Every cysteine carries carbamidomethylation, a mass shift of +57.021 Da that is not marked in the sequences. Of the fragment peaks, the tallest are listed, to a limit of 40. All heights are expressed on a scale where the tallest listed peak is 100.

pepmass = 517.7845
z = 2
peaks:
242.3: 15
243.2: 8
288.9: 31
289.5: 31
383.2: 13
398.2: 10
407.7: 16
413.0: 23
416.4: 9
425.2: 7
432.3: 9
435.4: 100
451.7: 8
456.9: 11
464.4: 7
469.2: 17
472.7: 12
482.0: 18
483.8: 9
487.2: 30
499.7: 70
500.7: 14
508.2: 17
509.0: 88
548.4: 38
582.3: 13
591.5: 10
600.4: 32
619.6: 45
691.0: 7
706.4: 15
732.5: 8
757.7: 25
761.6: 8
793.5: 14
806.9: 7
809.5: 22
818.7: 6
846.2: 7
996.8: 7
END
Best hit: GIASSALPYR
Posterior probability: 99%
Other candidates: none
Calculated mass: 1033.5556 Da
Precursor error: -1.2 ppm
Bond coverage: 5 of 9
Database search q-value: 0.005
From protein: Small ribosomal subunit protein uS15 N-terminal domain-containing protein (M408DRAFT_70313, A0A0C3B9F7)
Taxon: Serendipita vermifera
Neutral mass: 1033.554 Da
Residues the ladder does not order: G1-A3, P8-R10
Ions assigned:
- y3, 435.4
- y4, 548.4
- y5, 619.6
- y6, 706.4
- y7, 793.5
- b3, 242.3
- b5, 416.4
- b6, 487.2
- b7, 600.4
- b5-H2O, 398.2
- b6-H2O, 469.2
- b7-H2O, 582.3
- precursor-H2O^2, 509.0

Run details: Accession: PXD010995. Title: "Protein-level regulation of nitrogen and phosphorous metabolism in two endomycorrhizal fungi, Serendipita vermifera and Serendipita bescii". Organism(s): Serendipita vermifera MAFF 305830. Sample conditions: method: 2D LC-MS/MS, LTQ Orbitrap. The proteins were cleaved with trypsin. Fragment masses are of low resolution, good to about 0.5 m/z.